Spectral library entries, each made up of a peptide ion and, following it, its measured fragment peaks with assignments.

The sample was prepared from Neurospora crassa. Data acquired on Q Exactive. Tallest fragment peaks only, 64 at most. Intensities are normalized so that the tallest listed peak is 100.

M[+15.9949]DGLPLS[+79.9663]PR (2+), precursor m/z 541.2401
m/z: 101.072 | I: 4;
m/z: 102.056 | I: 4;
m/z: 104.108 | I: 9;
m/z: 110.072 | I: 27;
m/z: 112.051 | I: 4;
m/z: 112.087 | I: 18 (imm. R-NH3);
m/z: 115.087 | I: 13;
m/z: 116.071 | I: 5;
m/z: 120.081 | I: 16;
m/z: 129.103 | I: 36;
m/z: 130.087 | I: 13;
m/z: 136.062 | I: 36;
m/z: 136.076 | I: 23;
m/z: 139.086 | I: 4;
m/z: 141.103 | I: 5;
m/z: 147.113 | I: 20;
m/z: 153.103 | I: 5;
m/z: 155.082 | I: 13;
m/z: 157.110 | I: 5 (y(1)-H2O);
m/z: 158.093 | I: 10 (y(1)-NH3);
m/z: 167.082 | I: 14;
m/z: 169.097 | I: 13;
m/z: 169.134 | I: 5;
m/z: 175.119 | I: 72 (y(1));
m/z: 181.061 | I: 5;
m/z: 181.097 | I: 19;
m/z: 183.149 | I: 8;
m/z: 184.074 | I: 16;
m/z: 185.092 | I: 5;
m/z: 199.072 | I: 10 (b(2)-CH4SO);
m/z: 209.092 | I: 5;
m/z: 212.139 | I: 9;
m/z: 217.064 | I: 9;
m/z: 226.119 | I: 9;
m/z: 244.166 | I: 5;
m/z: 254.149 | I: 23;
m/z: 255.146 | I: 12 (y(2)-NH3);
m/z: 256.093 | I: 17 (b(3)-CH4SO);
m/z: 260.197 | I: 5;
m/z: 263.070 | I: 69 (b(2));
m/z: 266.152 | I: 4;
m/z: 268.130 | I: 5;
m/z: 269.107 | I: 10;
m/z: 271.177 | I: 9;
m/z: 272.172 | I: 59 (y(2));
m/z: 302.681 | I: 10;
m/z: 320.092 | I: 44 (b(3));
m/z: 325.157 | I: 9 (y(5)(2+));
m/z: 339.243 | I: 4;
m/z: 341.191 | I: 12 (y(3)-H3PO4);
m/z: 385.204 | I: 14;
m/z: 425.048 | I: 12;
m/z: 427.208 | I: 4;
m/z: 442.241 | I: 14;
m/z: 443.244 | I: 14;
m/z: 454.278 | I: 4 (y(4)-H3PO4);
m/z: 461.068 | I: 9;
m/z: 470.264 | I: 9;
m/z: 524.313 | I: 12;
m/z: 551.331 | I: 100 (y(5)-H3PO4);
m/z: 589.312 | I: 18;
m/z: 649.309 | I: 14 (y(5));
m/z: 716.346 | I: 4;
m/z: 721.438 | I: 15 (y(7)-H3PO4)
Assignment confidence: 99%